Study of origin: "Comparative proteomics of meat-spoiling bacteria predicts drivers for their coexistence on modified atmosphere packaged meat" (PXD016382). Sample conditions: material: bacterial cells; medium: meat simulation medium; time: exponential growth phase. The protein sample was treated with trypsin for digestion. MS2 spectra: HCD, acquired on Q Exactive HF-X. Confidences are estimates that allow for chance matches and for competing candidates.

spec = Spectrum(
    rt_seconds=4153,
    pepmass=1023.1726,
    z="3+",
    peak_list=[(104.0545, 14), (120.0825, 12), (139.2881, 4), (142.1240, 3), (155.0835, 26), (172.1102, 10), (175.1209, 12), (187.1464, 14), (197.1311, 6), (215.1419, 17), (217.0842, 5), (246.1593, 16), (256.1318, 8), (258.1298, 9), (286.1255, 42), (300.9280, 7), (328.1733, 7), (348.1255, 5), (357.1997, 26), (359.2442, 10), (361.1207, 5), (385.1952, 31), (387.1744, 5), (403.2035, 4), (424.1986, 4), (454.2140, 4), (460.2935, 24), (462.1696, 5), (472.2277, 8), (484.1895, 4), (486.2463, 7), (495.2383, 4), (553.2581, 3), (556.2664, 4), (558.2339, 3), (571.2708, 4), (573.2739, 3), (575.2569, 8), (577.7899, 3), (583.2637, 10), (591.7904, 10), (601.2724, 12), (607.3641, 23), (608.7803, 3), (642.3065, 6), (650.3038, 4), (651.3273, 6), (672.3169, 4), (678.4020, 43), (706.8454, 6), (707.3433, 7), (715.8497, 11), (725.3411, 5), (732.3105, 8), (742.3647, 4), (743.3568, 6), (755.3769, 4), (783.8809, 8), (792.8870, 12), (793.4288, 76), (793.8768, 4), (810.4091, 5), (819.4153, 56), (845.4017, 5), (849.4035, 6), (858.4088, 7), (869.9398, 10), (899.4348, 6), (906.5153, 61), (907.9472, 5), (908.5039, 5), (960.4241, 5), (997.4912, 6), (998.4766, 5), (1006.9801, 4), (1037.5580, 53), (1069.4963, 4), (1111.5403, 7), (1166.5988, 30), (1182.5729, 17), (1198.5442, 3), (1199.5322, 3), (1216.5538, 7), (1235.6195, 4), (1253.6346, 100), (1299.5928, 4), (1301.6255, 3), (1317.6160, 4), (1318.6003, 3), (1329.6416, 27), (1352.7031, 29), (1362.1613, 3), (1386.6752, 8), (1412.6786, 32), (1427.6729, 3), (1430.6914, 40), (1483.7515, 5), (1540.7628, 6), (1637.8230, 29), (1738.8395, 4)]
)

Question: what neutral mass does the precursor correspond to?
Subtract 1.00728 from the m/z and multiply the result by 3: 3066.496 Da.

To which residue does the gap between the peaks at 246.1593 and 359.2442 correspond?
Subtraction gives 113.0849, which matches the residue mass of leucine or isoleucine (L/I) (113.0841).

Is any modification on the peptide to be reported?
No reportable modification.

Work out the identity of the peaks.
imm. M 104.0545
imm. F 120.0825
int. PG 155.0835
y1+ 175.1209
a2+ 187.1464
b2-H2O+ 197.1311
b2+ 215.1419
int. SE 217.0842
y2+ 246.1593
int. TPG 256.1318
int. PGM 286.1255
b3-H2O+ 328.1733
int. SEM 348.1255
y3+ 359.2442
int. MND 361.1207
int. PGMV 385.1952
int. TPGM 387.1744
int. FTPG 403.2035
int. ATHN 424.1986
y4+ 460.2935
int. TMND 462.1696
int. PGMVS 472.2277
b10++ 556.2664
b5-NH3+ 558.2339
b5+ 575.2569
b11++ 591.7904
int. PGMVSE 601.2724
y5+ 607.3641
y6+ 678.4020
b13-H2O++ 706.8454
b13-H2O++ iso1 707.3433
b13++ 715.8497
b14-H2O++ 755.3769
b15-H2O++ 783.8809
b15++ 792.8870
y7+ 793.4288
y15-H2O++ 810.4091
y15++ 819.4153
b16-H2O++ 849.4035
b16++ 858.4088
y16++ 869.9398
b17-NH3++ 899.4348
y8+ 906.5153
b17++ 907.9472
b9+ 997.4912
b19-H2O++ 1006.9801
y9+ 1037.5580
b10+ 1111.5403
y10+ 1166.5988
b11+ 1182.5729
y11-H2O+ 1235.6195
y11+ 1253.6346
b12+ 1329.6416
y12+ 1352.7031
b13-H2O+ 1412.6786
b13+ 1430.6914
y13+ 1483.7515
y14+ 1540.7628
y15+ 1637.8230

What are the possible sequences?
{"ITMNDIATHNAFTPGMVSEMIDAFTIAR": "99%"}

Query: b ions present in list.
b2, b5, b9, b10, b11, b12, b13, b15, b16 and b17.